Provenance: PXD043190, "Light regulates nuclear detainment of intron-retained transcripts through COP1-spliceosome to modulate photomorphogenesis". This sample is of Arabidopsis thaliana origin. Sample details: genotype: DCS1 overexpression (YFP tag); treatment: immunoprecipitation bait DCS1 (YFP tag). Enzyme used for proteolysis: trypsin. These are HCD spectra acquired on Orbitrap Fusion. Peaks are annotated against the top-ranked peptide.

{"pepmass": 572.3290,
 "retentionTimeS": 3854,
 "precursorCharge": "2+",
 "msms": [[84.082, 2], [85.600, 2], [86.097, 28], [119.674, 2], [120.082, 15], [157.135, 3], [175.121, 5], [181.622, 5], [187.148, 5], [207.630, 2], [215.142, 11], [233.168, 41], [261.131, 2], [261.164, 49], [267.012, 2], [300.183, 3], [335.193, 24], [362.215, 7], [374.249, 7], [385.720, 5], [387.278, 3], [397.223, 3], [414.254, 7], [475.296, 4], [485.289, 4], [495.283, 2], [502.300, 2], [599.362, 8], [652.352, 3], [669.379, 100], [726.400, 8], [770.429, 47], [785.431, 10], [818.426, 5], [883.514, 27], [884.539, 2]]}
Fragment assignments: y1 175.121 | y4 414.254 | y5 485.289 | y7 669.379 | y7++ 335.193 | y8 770.429 | y8++ 385.720 | y9 883.514 | b2 261.164 | b3 374.249 | b4 475.296 | y4-NH3 397.223 | y7-NH3 652.352 | a2 233.168 | internal IT-CO 187.148 | internal IT 215.142 | internal FIT 362.215 | immonium L/I 86.097 | immonium F 120.082
Putative IDs:
- LFITPSAPAAR: 0.99
Modified residues: none
Chemical formula: C53H86N14O14
Precursor error: -1.2 ppm
Cleavages seen: 6 of 10
Observed mass: 1142.643 Da
Specificity: one end was not made by the enzyme
Residues whose order the peaks leave open: L1-F2, P5-S6, P8-A10